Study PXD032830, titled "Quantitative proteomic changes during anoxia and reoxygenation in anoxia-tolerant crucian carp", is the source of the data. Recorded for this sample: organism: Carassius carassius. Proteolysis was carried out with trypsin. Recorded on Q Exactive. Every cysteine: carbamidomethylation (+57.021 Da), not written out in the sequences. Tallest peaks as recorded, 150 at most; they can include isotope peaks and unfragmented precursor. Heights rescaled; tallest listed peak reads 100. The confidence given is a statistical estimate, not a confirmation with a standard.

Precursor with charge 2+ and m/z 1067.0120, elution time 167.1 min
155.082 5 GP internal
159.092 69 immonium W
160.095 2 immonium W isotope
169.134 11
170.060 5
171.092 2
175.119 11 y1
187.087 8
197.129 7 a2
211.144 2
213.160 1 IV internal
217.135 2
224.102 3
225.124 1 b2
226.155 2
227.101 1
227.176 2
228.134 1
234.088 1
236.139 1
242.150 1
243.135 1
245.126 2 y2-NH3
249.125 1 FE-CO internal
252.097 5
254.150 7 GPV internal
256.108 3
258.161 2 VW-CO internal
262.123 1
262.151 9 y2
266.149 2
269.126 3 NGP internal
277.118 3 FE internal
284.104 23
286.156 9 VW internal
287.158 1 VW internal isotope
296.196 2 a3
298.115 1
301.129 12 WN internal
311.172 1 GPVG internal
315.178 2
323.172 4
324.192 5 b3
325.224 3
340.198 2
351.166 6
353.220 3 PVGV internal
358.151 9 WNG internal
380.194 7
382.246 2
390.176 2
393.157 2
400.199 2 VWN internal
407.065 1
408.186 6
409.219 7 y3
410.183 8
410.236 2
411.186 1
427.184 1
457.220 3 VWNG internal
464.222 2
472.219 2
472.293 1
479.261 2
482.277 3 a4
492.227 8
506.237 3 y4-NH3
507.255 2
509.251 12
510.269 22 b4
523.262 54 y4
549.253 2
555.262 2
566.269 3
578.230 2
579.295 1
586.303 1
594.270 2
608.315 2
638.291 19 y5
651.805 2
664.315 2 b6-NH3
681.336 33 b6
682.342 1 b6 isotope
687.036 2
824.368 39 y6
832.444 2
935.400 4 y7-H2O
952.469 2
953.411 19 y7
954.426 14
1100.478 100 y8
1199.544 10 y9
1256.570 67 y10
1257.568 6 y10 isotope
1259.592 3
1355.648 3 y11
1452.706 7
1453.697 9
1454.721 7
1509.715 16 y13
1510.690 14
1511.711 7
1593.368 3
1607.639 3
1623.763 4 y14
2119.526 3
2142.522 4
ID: (-17.03)-QIVWNGPVGVFEWDNFSR [secure, 99%]
Modifications: cyclisation to pyroglutamate on the N-terminus
Elemental formula: C101H137N25O27
Theoretical neutral mass: 2132.0116 Da
Error: -1.0 ppm
Share of listed intensity explained: 70%
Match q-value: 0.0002
Order not fixed by the main ion series: Q1-I2